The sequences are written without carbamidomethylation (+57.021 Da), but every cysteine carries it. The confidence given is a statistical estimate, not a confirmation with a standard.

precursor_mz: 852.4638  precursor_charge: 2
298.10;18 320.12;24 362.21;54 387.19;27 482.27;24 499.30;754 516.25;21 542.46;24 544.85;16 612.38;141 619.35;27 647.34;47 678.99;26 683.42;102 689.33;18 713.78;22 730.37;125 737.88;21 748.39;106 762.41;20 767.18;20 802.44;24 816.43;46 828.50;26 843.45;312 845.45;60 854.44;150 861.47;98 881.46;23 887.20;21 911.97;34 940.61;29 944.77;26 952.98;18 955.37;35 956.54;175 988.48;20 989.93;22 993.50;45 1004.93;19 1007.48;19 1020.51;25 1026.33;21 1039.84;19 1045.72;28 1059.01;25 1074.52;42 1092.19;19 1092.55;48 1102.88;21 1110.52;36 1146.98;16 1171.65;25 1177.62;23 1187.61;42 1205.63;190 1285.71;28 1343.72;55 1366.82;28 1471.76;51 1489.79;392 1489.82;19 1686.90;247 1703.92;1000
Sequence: TLFGDK[+86.0368]LCAIPNLR, 0.90
Modifications: hydroxyisobutyrylation on K6 | Monoisotopic mass: 1702.9076 Da | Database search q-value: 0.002 | Taxon: Mus musculus | Peptide ends: one end was not made by the enzyme | Residues whose order the peaks leave open: T1-L2, D5-K6, P11-R14
Annotated peaks:
  320.12 internal-FGD
  362.21 b3
  387.19 internal-GDK[+86.0368]
  482.27 y4-NH3
  499.30 y4
  516.25 b5-H2O
  612.38 y5
  683.42 y6
  730.37 b6-H2O
  748.39 b6
  843.45 y7
  861.47 b7
  956.54 y8
  1074.52 b9-H2O
  1092.55 b9
  1187.61 b10-H2O
  1205.63 b10
  1285.71 y10
  1471.76 y12-H2O
  1489.79 y12
  1703.92 p

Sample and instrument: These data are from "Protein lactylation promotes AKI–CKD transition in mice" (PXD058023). Derived from Mus musculus. Experimental condition: material: kidney. Proteins were proteolysed with trypsin. Measurements were performed with timsTOF Pro as the instrument. Fragment m/z values are singly charged equivalents where a charge could be assigned, and as recorded otherwise.